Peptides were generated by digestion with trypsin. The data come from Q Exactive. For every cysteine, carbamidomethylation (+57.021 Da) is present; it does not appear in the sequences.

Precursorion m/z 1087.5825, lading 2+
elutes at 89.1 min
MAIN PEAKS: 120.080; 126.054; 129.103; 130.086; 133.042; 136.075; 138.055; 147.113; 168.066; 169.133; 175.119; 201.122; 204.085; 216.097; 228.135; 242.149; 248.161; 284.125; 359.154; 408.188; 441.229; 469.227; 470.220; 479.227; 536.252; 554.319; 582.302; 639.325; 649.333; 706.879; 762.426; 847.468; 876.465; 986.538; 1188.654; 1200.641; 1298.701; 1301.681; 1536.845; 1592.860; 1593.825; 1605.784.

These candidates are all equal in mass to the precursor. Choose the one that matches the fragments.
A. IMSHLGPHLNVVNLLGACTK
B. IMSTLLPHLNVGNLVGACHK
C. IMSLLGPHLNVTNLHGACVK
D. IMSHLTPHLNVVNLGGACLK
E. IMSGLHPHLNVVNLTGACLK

A.

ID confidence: 0.99
Annotation: [(129.103, "y1-H2O"), (130.086, "y1-NH3"), (133.042, "immonium C(cam)"), (147.113, "y1"), (228.135, "internal LN"), (242.149, "internal LGA"), (248.161, "y2"), (408.188, "y3"), (441.229, "a4"), (469.227, "b4"), (479.227, "y4"), (536.252, "y5"), (582.302, "b5"), (639.325, "b6"), (649.333, "y6"), (706.879, "b13(2+)"), (762.426, "y7"), (876.465, "y8"), (986.538, "b9"), (1188.654, "y11"), (1298.701, "b12"), (1592.860, "y15")]